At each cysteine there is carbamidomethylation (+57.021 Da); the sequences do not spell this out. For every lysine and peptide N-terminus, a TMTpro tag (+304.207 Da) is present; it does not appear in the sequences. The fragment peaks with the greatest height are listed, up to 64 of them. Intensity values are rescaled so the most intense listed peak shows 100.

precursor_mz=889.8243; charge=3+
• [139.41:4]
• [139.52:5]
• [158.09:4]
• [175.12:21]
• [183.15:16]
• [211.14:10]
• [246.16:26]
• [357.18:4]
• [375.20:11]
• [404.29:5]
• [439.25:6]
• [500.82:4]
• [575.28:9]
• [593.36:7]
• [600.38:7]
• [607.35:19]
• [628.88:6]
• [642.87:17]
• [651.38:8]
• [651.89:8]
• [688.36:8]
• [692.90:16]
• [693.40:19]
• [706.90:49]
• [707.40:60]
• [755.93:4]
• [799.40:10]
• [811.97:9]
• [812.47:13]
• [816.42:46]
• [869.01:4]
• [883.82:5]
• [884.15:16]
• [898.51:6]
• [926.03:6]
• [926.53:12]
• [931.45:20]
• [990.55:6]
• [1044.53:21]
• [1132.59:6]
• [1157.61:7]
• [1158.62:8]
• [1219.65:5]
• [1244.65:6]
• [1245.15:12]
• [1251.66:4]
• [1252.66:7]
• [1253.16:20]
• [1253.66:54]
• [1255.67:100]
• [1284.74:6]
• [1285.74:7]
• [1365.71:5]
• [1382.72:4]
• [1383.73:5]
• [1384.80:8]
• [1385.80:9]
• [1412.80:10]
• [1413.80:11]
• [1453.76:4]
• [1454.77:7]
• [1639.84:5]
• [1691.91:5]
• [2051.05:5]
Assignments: nothing assigned
Peptide call: unknown
Measured neutral mass: 2666.451 Da

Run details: Sampled organism(s): Homo sapiens. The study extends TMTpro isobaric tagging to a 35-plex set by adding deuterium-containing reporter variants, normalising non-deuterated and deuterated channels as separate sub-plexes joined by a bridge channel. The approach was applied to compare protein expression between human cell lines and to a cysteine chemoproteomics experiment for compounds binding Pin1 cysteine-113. The sample: material: cells. Protein cleavage by trypsin. Acquired with HCD fragmentation.